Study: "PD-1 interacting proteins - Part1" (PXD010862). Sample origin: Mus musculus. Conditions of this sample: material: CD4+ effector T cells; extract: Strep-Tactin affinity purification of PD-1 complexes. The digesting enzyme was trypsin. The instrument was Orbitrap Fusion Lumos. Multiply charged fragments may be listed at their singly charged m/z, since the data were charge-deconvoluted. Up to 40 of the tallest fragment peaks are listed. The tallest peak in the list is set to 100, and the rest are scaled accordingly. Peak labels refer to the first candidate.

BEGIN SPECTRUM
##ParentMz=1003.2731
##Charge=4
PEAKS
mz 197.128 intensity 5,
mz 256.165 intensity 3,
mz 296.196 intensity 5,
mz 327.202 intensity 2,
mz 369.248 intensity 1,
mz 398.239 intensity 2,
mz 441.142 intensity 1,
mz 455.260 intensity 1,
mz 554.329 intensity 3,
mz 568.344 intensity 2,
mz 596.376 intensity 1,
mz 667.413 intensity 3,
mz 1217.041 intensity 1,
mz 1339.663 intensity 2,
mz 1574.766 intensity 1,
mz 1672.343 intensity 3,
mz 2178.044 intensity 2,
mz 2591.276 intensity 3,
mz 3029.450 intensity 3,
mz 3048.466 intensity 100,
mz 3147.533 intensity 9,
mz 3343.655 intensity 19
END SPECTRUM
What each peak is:
197.128 → internal VP
256.165 → b3
296.196 → internal VPV
327.202 → internal AIAA
369.248 → b4
568.344 → b7
667.413 → b8
1339.663 → y23²⁺
1672.343 → y30²⁺
2591.276 → y22
3048.466 → y27
3147.533 → y28
3343.655 → y30
Candidate peptides:
1. AIAIAAGVPVVPGTDSPISSLH[Carbamidomethyl]EAHEFSNTYGFPIIFK | very weak, 10%
2. AIAIAAGVPVVPGTDSPISSLHEAH[Carbamidomethyl]EFSNTYGFPIIFK | very weak, 10%
3. AIAIAAGVPVVPGTDSPISSLHE[Carbamidomethyl]AHEFSNTYGFPIIFK | very weak, 5%
4. AIAIAAGVPVVPGTDSPISSLHEAHE[Carbamidomethyl]FSNTYGFPIIFK | very weak, 5%
Same sequence; the site is what is uncertain.